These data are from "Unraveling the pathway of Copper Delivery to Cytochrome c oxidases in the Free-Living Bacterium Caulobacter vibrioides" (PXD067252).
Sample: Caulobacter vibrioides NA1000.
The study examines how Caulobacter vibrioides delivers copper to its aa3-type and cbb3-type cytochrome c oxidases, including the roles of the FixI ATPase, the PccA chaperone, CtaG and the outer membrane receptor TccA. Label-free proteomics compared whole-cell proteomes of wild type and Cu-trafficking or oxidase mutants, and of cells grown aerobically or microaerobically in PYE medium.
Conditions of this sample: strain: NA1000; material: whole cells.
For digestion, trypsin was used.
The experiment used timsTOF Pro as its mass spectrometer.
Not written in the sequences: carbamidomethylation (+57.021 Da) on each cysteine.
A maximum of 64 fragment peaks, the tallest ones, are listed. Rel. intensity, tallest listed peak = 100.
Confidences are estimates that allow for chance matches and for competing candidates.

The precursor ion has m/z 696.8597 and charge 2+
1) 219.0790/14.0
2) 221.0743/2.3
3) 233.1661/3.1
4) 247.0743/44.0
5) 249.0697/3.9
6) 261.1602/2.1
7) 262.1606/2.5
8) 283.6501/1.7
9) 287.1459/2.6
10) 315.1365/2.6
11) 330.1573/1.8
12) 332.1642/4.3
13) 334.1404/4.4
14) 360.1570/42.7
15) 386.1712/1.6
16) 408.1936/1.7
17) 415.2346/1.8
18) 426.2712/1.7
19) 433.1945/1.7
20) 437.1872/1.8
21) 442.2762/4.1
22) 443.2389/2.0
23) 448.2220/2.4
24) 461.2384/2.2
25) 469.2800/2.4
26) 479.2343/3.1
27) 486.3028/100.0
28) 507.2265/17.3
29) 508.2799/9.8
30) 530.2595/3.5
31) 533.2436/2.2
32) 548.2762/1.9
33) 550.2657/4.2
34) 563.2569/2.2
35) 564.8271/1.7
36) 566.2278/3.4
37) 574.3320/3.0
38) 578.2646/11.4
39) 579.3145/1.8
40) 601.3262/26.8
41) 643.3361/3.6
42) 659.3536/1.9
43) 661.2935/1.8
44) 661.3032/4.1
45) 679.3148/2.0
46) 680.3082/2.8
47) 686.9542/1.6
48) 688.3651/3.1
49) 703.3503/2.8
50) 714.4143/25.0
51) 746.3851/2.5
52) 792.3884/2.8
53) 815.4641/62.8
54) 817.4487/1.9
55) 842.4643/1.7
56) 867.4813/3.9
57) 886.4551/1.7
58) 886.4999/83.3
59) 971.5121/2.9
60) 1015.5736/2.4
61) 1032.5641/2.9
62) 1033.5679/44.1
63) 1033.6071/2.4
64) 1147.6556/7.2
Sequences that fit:
- DMLFATLDPTLR (prob. 0.99)
Modifications: none; Molecular formula: C62H101N15O19S; Explained intensity: 83%; Bond coverage: 7 of 11; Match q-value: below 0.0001; Taxon: Caulobacter vibrioides; Precursor neutral mass: 1391.705 Da; Order not shown by the fragments: D1-M2, P9-R12
Explained peaks: 486.3028 = y4, 601.3262 = y5, 714.4143 = y6, 815.4641 = y7, 886.4999 = y8, 1033.5679 = y9, 247.0743 = b2, 360.1570 = b3, 507.2265 = b4, 578.2646 = b5, 679.3148 = b6, 792.3884 = b7, 469.2800 = y4-NH3, 508.2799 = y9-H2O²⁺, 564.8271 = y10-H2O²⁺, 661.3032 = b6-H2O, 219.0790 = a2, 332.1642 = a3, 479.2343 = a4, 550.2657 = a5, 233.1661 = internal-LF-CO, 261.1602 = internal-LF